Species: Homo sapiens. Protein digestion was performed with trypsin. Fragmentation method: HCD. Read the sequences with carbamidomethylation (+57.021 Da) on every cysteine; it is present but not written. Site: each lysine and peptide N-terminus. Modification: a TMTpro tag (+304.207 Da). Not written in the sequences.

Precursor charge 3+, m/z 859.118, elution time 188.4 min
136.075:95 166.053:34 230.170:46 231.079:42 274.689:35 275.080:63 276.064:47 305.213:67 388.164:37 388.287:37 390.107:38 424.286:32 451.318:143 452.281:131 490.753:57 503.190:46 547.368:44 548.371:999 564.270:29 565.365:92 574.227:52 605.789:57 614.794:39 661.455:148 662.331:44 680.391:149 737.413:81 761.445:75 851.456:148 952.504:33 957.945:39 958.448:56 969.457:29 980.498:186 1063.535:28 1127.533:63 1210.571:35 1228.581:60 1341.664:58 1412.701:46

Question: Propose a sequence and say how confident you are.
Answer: FLDGNEM[+15.9949]TLADCNLLPK
Certainty: near certain, 99%
Competing matches: -

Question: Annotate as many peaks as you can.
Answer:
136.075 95 ?
166.053 34 ?
230.170 46 ?
231.079 42 ?
274.689 35 y2^2+
275.080 63 internal CN
276.064 47 internal DC
305.213 67 whole tag
388.164 37 internal CNL
388.287 37 ?
390.107 38 internal DCN
424.286 32 a1
451.318 143 y1
452.281 131 b1
490.753 57 ?
503.190 46 internal DCNL
547.368 44 ?
548.371 999 y2
564.270 29 ?
565.365 92 b2
574.227 52 ?
605.789 57 ?
614.794 39 ?
661.455 148 y3
662.331 44 ?
680.391 149 b3
737.413 81 b4
761.445 75 ?
851.456 148 b5
952.504 33 a6
957.945 39 ?
958.448 56 ?
969.457 29 ?
980.498 186 b6
1063.535 28 b7-CH4SO
1127.533 63 b7
1210.571 35 b8-H2O
1228.581 60 b8
1341.664 58 b9
1412.701 46 b10

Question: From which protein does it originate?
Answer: Chloride intracellular channel protein 4 (CLIC4, Q9Y696), residues 178 to 194.